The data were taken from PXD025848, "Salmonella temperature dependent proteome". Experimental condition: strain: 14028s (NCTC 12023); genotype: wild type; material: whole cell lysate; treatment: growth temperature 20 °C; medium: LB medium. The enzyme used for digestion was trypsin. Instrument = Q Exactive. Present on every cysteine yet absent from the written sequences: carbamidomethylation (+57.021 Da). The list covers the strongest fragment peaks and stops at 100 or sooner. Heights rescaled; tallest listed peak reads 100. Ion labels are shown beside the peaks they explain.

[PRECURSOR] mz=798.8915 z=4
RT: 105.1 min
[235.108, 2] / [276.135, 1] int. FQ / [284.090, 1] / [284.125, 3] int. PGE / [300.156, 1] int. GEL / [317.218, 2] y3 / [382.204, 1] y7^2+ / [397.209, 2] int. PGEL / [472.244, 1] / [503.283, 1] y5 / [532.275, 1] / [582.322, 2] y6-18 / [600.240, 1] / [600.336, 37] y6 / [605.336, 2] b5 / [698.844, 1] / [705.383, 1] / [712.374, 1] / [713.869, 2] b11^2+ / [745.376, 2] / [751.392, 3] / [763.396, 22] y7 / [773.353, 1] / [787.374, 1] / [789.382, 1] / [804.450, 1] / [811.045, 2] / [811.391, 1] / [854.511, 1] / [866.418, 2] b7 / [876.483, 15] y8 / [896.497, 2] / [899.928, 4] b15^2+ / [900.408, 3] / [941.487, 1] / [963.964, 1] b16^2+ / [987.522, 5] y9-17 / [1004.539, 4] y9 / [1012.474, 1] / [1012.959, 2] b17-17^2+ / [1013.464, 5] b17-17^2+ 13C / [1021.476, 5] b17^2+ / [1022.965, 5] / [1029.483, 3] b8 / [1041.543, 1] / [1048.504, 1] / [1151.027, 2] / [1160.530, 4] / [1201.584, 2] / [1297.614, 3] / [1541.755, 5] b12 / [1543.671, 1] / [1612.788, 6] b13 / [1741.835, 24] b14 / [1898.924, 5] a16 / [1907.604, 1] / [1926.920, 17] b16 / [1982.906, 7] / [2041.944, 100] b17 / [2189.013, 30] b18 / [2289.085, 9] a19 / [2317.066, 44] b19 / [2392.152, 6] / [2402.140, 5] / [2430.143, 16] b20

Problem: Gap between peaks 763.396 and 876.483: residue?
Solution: Gap of 113.087 observed, consistent with residue mass 113.084 for leucine or isoleucine (L/I).

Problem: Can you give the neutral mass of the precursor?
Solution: (m/z − 1.00728) × 4 = 3191.537 Da.

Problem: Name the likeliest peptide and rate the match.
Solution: {"SRTIFCTYLQRDAEGQDFQLYPGELGK": "99%"}

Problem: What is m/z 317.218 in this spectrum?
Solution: m/z 317.218 is y3: the last 3 residues (LGK), charge 1+.

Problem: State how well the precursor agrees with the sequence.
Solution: A theoretical m/z of 798.8909 puts the error at +0.7 ppm.

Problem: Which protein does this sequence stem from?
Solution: Probable Fe(2+)-trafficking protein (yggX, P67617, Salmonella typhimurium), residues 2 to 28 (other genes whose proteins hold it: 1).